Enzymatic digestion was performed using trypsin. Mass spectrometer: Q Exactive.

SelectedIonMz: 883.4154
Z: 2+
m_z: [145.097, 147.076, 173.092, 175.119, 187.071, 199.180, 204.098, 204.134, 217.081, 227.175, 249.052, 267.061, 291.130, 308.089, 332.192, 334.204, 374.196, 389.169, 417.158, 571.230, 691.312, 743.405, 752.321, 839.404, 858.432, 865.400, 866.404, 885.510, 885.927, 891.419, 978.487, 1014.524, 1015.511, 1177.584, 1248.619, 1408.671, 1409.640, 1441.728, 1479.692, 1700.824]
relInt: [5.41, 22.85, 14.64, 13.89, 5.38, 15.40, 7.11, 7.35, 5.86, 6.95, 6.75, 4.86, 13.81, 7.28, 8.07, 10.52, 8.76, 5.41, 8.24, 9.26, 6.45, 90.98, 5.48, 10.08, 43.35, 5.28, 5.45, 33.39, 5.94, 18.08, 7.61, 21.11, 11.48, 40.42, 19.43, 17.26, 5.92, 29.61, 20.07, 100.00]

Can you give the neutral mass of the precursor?
It comes to 1764.816 Da, via (m/z − 1.00728) × 2.

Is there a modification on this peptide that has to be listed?
Yes. To be listed: formylation on K8.

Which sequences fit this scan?
#1 TATDEAYK[Formyl]DPSNLQGK | probable

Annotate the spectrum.
a2 = 145.097, b2 = 173.092, y2 = 204.134, y3 = 332.192, b4 = 389.169, b6-H2O = 571.230, y7 = 743.405, b7 = 752.321, y8 = 858.432, y9 = 1014.524, y10 = 1177.584, y11 = 1248.619